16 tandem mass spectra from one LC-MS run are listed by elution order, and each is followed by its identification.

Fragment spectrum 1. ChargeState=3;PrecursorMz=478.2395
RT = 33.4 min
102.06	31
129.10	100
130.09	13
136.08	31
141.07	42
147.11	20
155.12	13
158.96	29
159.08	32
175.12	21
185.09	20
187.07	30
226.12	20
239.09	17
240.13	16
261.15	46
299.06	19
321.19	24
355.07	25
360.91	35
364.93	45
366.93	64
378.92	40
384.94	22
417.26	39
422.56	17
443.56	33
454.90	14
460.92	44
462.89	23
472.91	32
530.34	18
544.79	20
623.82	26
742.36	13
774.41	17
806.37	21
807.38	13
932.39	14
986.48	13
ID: (-17.03)-QNKMMTGELRNK
Reliability: probable
Precursor error: +0.3 ppm; Neutral mass: 1431.697 Da
Interpreted peaks: 129.10 -> y1-H2O, 261.15 -> y2, 417.26 -> y3, 102.06 -> immonium E, 321.19 -> y5-H2O 2+, 147.11 -> y1, 530.34 -> y4, 130.09 -> y1-NH3

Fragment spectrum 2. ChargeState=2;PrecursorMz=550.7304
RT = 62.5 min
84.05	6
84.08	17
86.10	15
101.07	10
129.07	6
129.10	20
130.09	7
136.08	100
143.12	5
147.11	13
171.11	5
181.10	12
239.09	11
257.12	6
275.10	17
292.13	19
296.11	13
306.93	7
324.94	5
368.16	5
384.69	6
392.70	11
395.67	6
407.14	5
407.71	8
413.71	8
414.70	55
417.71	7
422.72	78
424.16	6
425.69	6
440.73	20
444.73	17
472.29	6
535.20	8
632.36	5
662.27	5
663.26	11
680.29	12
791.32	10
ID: [+42.0106]-SYQQQQC[+45.9877]K
Reliability: probable
Neutral mass: 1099.446 Da
Interpreted peaks: 136.08 -> immonium Y, 129.10 -> y1-H2O, 275.10 -> b2-H2O, 84.08 -> immonium K-NH3, 147.11 -> y1, 296.11 -> y2, 680.29 -> y5, 663.26 -> y5-NH3, 101.07 -> immonium Q, 791.32 -> y6-NH3, 535.20 -> y4-NH3, 130.09 -> y1-NH3, 84.05 -> immonium Q-NH3, 424.16 -> y3, 407.14 -> y3-NH3

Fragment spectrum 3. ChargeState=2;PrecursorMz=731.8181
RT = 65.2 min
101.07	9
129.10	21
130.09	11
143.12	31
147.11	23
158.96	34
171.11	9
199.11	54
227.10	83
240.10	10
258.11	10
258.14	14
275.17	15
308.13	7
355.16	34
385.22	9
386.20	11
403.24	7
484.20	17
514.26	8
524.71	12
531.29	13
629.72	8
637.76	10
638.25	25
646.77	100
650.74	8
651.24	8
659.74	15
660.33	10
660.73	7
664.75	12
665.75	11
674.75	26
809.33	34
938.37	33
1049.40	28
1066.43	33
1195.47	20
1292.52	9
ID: GLPEQEC[+45.9877]EQQQK
Reliability: probable
Neutral mass: 1461.622 Da
Interpreted peaks: 646.77 -> y10 2+, 227.10 -> int. PE, 199.11 -> int. PE-CO, 809.33 -> y6, 355.16 -> int. PEQ, 1066.43 -> y8, 938.37 -> y7, 143.12 -> a2, 1049.40 -> y8-NH3, 638.25 -> y10-NH3 2+, 147.11 -> y1, 129.10 -> y1-H2O, 1195.47 -> y9, 484.20 -> int. PEQE, 275.17 -> y2, 258.14 -> y2-NH3, 531.29 -> y4, 524.71 -> y8-H2O 2+, 130.09 -> y1-NH3, 386.20 -> y3-NH3, 637.76 -> y10-H2O 2+, 240.10 -> int. EQ-H2O, 258.11 -> int. EQ, 660.33 -> y5, 101.07 -> immonium Q, 385.22 -> y3-H2O, 171.11 -> b2, 1292.52 -> y10, 514.26 -> y4-NH3

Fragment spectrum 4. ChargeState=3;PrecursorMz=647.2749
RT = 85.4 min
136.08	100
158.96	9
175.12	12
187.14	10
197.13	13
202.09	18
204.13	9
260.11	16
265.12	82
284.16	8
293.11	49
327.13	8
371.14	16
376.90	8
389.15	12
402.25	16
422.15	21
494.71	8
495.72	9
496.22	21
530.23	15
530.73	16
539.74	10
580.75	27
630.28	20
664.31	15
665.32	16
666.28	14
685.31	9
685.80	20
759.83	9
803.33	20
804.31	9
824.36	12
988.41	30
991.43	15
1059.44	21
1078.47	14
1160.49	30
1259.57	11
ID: YEEMQVTAGQHC[+45.9877]DNLR
Reliability: probable
Neutral mass: 1938.803 Da
Interpreted peaks: 136.08 -> immonium Y, 265.12 -> a2, 293.11 -> b2, 1160.49 -> y10, 988.41 -> y8, 580.75 -> y10 2+, 422.15 -> b3, 1059.44 -> y9, 803.33 -> y6, 630.28 -> y11 2+, 685.80 -> y12-NH3 2+, 260.11 -> int. MQ, 530.73 -> y9 2+ isotope, 371.14 -> int. EMQ-H2O, 402.25 -> y3, 530.23 -> y9 2+, 175.12 -> y1, 389.15 -> int. EMQ, 824.36 -> y14 2+, 1259.57 -> y11, 685.31 -> y12-H2O 2+, 759.83 -> y13 2+, 494.71 -> y8 2+

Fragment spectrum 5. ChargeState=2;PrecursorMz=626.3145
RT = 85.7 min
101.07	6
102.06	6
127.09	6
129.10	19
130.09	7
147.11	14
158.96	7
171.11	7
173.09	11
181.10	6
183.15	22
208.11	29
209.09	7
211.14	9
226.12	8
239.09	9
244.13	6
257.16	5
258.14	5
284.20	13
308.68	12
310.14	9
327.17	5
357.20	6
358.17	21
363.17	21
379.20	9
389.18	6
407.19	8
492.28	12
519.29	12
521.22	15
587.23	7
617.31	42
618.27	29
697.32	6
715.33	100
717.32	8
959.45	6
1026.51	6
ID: QPTPLPPPC[+45.9877]QK
Reliability: probable
Neutral mass: 1250.614 Da
Interpreted peaks: 715.33 -> y6, 617.31 -> prec-H2O 2+, 618.27 -> y5, 208.11 -> b2-H2O, 183.15 -> int. PL-CO, 358.17 -> y6 2+, 129.10 -> y1-H2O, 521.22 -> y4, 147.11 -> y1, 519.29 -> b5-H2O, 310.14 -> b3-NH3, 211.14 -> int. PL, 407.19 -> b4-NH3, 226.12 -> b2, 209.09 -> b2-NH3, 130.09 -> y1-NH3, 959.45 -> b9-H2O, 101.07 -> a1, 1026.51 -> y9, 257.16 -> y2-H2O, 327.17 -> b3, 258.14 -> y2-NH3

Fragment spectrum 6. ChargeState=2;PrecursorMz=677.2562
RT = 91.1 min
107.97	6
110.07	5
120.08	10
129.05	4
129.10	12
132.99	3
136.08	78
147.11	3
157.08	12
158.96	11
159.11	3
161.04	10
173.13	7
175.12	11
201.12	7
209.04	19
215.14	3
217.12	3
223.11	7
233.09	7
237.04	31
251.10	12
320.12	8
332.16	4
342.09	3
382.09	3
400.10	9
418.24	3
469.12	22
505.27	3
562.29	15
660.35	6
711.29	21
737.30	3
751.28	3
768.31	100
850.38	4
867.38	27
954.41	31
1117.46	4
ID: SC[+45.9877]YSVGC[+45.9877]GSSGVR
Reliability: probable
Neutral mass: 1352.498 Da
Interpreted peaks: 768.31 -> y8, 136.08 -> immonium Y, 237.04 -> b2, 954.41 -> y10, 867.38 -> y9, 469.12 -> b4-H2O, 711.29 -> y7, 209.04 -> a2, 562.29 -> y6, 251.10 -> int. YS, 175.12 -> y1, 400.10 -> b3, 223.11 -> int. YS-CO, 233.09 -> int. YS-H2O, 505.27 -> y5, 418.24 -> y4, 382.09 -> b3-H2O, 751.28 -> y8-NH3

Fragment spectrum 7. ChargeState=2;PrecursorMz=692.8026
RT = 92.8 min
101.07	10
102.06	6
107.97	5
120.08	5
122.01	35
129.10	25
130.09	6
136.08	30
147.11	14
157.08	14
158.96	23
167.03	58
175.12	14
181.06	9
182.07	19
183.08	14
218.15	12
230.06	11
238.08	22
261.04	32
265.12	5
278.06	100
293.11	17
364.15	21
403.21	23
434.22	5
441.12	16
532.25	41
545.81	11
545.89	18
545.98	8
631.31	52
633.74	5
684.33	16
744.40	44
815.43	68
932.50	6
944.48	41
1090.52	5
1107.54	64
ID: C[+45.9877]QYEALVENNR
Reliability: probable
Neutral mass: 1383.591 Da
Interpreted peaks: 278.06 -> b2, 815.43 -> y7, 1107.54 -> y9, 631.31 -> y5, 744.40 -> y6, 532.25 -> y4, 944.48 -> y8, 122.01 -> a1, 261.04 -> b2-NH3, 136.08 -> immonium Y, 403.21 -> y3, 364.15 -> int. YEA, 293.11 -> int. YE, 441.12 -> b3, 175.12 -> y1, 101.07 -> immonium Q, 102.06 -> immonium E, 265.12 -> int. YE-CO, 1090.52 -> y9-NH3

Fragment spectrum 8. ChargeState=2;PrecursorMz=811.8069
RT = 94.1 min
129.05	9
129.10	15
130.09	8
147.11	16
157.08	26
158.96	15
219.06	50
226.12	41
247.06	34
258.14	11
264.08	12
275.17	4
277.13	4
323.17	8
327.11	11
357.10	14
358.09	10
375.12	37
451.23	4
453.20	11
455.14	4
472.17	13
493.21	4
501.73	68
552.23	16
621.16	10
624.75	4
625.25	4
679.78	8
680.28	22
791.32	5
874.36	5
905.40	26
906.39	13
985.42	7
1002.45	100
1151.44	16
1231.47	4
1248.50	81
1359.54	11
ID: C[+45.9877]PQPC[+45.9877]PPQQC[+45.9877]QQK
Reliability: probable
Neutral mass: 1621.599 Da
Interpreted peaks: 1002.45 -> y8, 1248.50 -> y10, 501.73 -> y8 2+, 219.06 -> a2, 226.12 -> int. PQ, 375.12 -> b3, 247.06 -> b2, 905.40 -> y7, 680.28 -> y5, 147.11 -> y1, 552.23 -> y4, 1151.44 -> y9, 129.10 -> y1-H2O, 357.10 -> b3-H2O, 472.17 -> b4, 1359.54 -> y11-NH3, 453.20 -> y7 2+, 258.14 -> y2-NH3, 621.16 -> b5, 358.09 -> b3-NH3, 323.17 -> int. PQP, 130.09 -> y1-NH3, 985.42 -> y8-NH3, 791.32 -> y6-NH3, 493.21 -> y8-NH3 2+, 275.17 -> y2, 455.14 -> b4-NH3, 451.23 -> int. PPQQ, 1231.47 -> y10-NH3, 625.25 -> y10 2+ isotope, 624.75 -> y10 2+

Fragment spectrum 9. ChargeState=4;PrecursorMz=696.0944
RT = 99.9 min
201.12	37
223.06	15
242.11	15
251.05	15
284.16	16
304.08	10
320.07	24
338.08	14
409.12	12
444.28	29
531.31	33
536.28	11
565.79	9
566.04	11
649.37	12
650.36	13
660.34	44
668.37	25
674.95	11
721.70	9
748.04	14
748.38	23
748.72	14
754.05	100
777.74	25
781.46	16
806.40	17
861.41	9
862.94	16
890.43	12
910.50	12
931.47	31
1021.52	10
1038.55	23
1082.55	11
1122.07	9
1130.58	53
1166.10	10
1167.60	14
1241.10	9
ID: ISTC[+45.9877]APSTLHITQNTEQELHSPTVK
Reliability: probable
Neutral mass: 2780.348 Da
Interpreted peaks: 754.05 -> y20 3+, 1130.58 -> y20 2+, 201.12 -> b2, 531.31 -> y5, 931.47 -> y16 2+, 444.28 -> y4, 668.37 -> y6, 777.74 -> y21 3+, 320.07 -> int. STC[+45.9877]-H2O, 1038.55 -> y9, 806.40 -> y14 2+, 862.94 -> y15 2+, 781.46 -> y7, 284.16 -> b3-H2O, 223.06 -> int. TC[+45.9877]-CO, 251.05 -> int. TC[+45.9877], 338.08 -> int. STC[+45.9877], 1167.60 -> y10, 650.36 -> y6-H2O, 409.12 -> int. STC[+45.9877]A, 910.50 -> y8, 649.37 -> int. PSTLHI, 536.28 -> int. PSTLH, 1166.10 -> y21 2+, 1021.52 -> y9-NH3, 1122.07 -> y20-NH3 2+, 721.70 -> y19 3+

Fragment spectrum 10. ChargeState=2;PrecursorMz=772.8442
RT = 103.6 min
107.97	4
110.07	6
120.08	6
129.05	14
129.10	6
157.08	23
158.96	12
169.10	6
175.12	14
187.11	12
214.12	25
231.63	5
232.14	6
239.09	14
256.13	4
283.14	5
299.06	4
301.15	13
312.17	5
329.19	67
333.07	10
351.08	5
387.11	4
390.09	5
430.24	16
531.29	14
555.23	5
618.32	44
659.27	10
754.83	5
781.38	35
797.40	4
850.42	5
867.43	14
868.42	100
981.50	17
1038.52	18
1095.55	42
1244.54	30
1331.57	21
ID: GGVSC[+45.9877]GGLSYSTTPGR
Reliability: probable
Neutral mass: 1543.674 Da
Interpreted peaks: 868.42 -> y8, 329.19 -> y3, 618.32 -> y6, 1095.55 -> y11, 781.38 -> y7, 1244.54 -> y12, 214.12 -> b3, 1331.57 -> y13, 1038.52 -> y10, 981.50 -> y9, 430.24 -> y4, 531.29 -> y5, 175.12 -> y1, 301.15 -> b4, 187.11 -> int. VS, 659.27 -> b8-H2O, 169.10 -> int. VS-H2O, 232.14 -> y2, 351.08 -> int. SC[+45.9877]GG, 283.14 -> b4-H2O, 850.42 -> y8-H2O, 312.17 -> y3-NH3, 256.13 -> int. TPG

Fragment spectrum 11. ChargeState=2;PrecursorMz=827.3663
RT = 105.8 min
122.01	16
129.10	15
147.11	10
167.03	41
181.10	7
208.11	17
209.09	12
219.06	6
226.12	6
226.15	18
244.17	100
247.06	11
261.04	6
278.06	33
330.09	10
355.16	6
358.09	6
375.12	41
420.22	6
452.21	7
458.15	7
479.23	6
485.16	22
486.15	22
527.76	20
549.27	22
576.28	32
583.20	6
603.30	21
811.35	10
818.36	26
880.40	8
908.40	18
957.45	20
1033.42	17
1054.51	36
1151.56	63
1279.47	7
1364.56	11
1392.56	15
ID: QPC[+45.9877]QPPPQEPC[+45.9877]IPK
Reliability: probable
Neutral mass: 1652.718 Da
Interpreted peaks: 244.17 -> y2, 1151.56 -> y10, 375.12 -> b3, 1054.51 -> y9, 278.06 -> int. C[+45.9877]Q, 576.28 -> y10 2+, 818.36 -> prec-H2O 2+, 549.27 -> int. PPPQE, 485.16 -> b4-H2O, 486.15 -> b4-NH3, 603.30 -> y5, 957.45 -> y8, 527.76 -> y9 2+, 226.15 -> y2-H2O, 208.11 -> b2-H2O, 1033.42 -> b9-H2O, 129.10 -> y1-H2O, 1392.56 -> b12-H2O, 209.09 -> b2-NH3, 247.06 -> int. PC[+45.9877], 147.11 -> y1, 1279.47 -> b11-H2O, 452.21 -> int. PPQE, 226.12 -> b2, 583.20 -> b5-NH3, 219.06 -> int. PC[+45.9877]-CO, 479.23 -> y8 2+, 420.22 -> int. QPPP, 355.16 -> int. PQE, 358.09 -> b3-NH3

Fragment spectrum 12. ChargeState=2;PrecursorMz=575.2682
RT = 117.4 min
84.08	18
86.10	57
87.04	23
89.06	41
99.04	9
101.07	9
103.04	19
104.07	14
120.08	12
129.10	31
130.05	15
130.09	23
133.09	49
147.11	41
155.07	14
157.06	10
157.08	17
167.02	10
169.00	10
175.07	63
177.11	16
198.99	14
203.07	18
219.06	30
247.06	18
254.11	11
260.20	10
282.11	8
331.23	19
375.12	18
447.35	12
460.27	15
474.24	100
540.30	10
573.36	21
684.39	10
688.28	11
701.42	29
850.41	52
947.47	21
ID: DSPC[+45.9877]QLEALK
Reliability: probable
Neutral mass: 1148.522 Da
Interpreted peaks: 474.24 -> y8 2+, 175.07 -> a2, 86.10 -> immonium L/I, 850.41 -> y7, 147.11 -> y1, 129.10 -> y1-H2O, 219.06 -> int. PC[+45.9877]-CO, 701.42 -> y6, 130.09 -> y1-NH3, 947.47 -> y8, 573.36 -> y5, 331.23 -> y3, 203.07 -> b2, 375.12 -> int. PC[+45.9877]Q, 84.08 -> immonium K-NH3, 247.06 -> int. PC[+45.9877], 460.27 -> y4, 688.28 -> int. PC[+45.9877]QLEA, 684.39 -> y6-NH3, 260.20 -> y2, 101.07 -> immonium Q, 282.11 -> b3-H2O

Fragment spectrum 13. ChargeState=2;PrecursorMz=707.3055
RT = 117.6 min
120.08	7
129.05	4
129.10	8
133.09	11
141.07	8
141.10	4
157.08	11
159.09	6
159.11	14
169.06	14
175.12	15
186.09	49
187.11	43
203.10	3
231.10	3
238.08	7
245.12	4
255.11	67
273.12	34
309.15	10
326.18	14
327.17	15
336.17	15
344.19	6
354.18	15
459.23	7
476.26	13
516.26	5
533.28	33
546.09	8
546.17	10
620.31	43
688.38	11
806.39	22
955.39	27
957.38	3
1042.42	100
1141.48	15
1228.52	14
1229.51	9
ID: ANSVSC[+45.9877]WSGPGFR
Reliability: probable
Neutral mass: 1412.596 Da
Interpreted peaks: 1042.42 -> y9, 255.11 -> b3-H2O, 186.09 -> b2, 620.31 -> y6, 187.11 -> int. SV, 273.12 -> b3, 533.28 -> y5, 955.39 -> y8, 806.39 -> y7, 1141.48 -> y10, 175.12 -> y1, 354.18 -> b4-H2O, 169.06 -> b2-NH3, 1228.52 -> y11, 159.11 -> int. SV-CO, 476.26 -> y4, 120.08 -> immonium F, 159.09 -> immonium W, 516.26 -> y5-NH3, 245.12 -> a3

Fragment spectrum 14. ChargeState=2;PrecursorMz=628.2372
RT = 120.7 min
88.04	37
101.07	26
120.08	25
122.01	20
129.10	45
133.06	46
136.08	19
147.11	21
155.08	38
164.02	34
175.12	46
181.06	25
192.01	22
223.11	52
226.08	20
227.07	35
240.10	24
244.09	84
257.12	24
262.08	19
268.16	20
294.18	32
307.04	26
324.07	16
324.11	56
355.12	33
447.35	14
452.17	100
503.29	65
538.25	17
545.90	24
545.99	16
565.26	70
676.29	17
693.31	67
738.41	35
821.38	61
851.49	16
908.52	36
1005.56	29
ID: [+42.0106]-C[+45.9877]DQQQIQC[+45.9877]R
Reliability: probable
Neutral mass: 1254.460 Da
Interpreted peaks: 452.17 -> y3, 565.26 -> y4, 693.31 -> y5, 821.38 -> y6, 324.11 -> y2, 175.12 -> y1, 88.04 -> immonium D, 164.02 -> a1, 307.04 -> b2, 101.07 -> immonium Q, 192.01 -> b1, 676.29 -> y5-NH3

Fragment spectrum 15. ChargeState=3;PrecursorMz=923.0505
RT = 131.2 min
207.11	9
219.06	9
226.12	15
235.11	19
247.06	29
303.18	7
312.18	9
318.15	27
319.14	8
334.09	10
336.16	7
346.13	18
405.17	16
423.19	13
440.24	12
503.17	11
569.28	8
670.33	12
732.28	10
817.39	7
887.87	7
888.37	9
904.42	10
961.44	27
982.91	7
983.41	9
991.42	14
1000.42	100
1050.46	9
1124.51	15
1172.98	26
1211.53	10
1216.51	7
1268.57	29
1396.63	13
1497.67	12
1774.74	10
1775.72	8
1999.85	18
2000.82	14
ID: TSFSPC[+45.9877]VPQC[+45.9877]QTQGSYGSFTEQHR
Reliability: probable
Neutral mass: 2766.130 Da
Interpreted peaks: 1000.42 -> y17 2+, 247.06 -> int. PC[+45.9877], 1268.57 -> y11, 961.44 -> y8, 318.15 -> b3-H2O, 1172.98 -> y20 2+, 235.11 -> int. SF, 346.13 -> int. PC[+45.9877]V, 1999.85 -> y17, 405.17 -> b4-H2O, 1124.51 -> y9, 226.12 -> int. PQ, 991.42 -> y17-H2O 2+, 423.19 -> b4, 1396.63 -> y12, 670.33 -> y5, 440.24 -> y3, 1497.67 -> y13, 503.17 -> int. PQC[+45.9877]Q, 334.09 -> int. SPC[+45.9877], 732.28 -> int. PQC[+45.9877]QTQ, 312.18 -> y2, 888.37 -> y15 2+ isotope, 207.11 -> int. SF-CO, 219.06 -> int. PC[+45.9877]-CO, 569.28 -> y4, 887.87 -> y15 2+, 336.16 -> b3, 817.39 -> y6, 1216.51 -> y21 2+

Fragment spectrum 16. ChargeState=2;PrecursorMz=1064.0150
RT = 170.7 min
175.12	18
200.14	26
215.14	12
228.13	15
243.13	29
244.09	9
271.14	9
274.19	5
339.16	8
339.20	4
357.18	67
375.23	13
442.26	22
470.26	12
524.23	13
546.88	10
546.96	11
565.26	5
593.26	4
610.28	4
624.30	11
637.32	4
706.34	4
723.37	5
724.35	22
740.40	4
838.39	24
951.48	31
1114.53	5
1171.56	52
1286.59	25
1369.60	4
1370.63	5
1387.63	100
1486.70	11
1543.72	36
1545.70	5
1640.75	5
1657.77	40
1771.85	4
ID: LENINGVTDGYLNSLC[+45.9877]TVR
Reliability: probable
Neutral mass: 2126.015 Da
Interpreted peaks: 1387.63 -> y12, 357.18 -> b3, 1171.56 -> y10, 1657.77 -> y15, 1543.72 -> y14, 951.48 -> y8, 243.13 -> b2, 200.14 -> int. NI-CO, 1286.59 -> y11, 838.39 -> y7, 442.26 -> a4, 724.35 -> y6, 175.12 -> y1, 228.13 -> int. NI, 375.23 -> y3, 524.23 -> y4, 470.26 -> b4, 215.14 -> a2, 624.30 -> b6-NH3, 1486.70 -> y13, 271.14 -> int. NGV, 244.09 -> int. EN, 339.16 -> b3-H2O, 723.37 -> b7-NH3, 1640.75 -> y15-NH3, 1114.53 -> y9, 274.19 -> y2, 1369.60 -> y12-H2O, 740.40 -> b7, 637.32 -> y5, 706.34 -> y6-H2O

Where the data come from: The proteins underwent trypsin digestion. Recorded with HCD fragmentation (instrument: Q Exactive).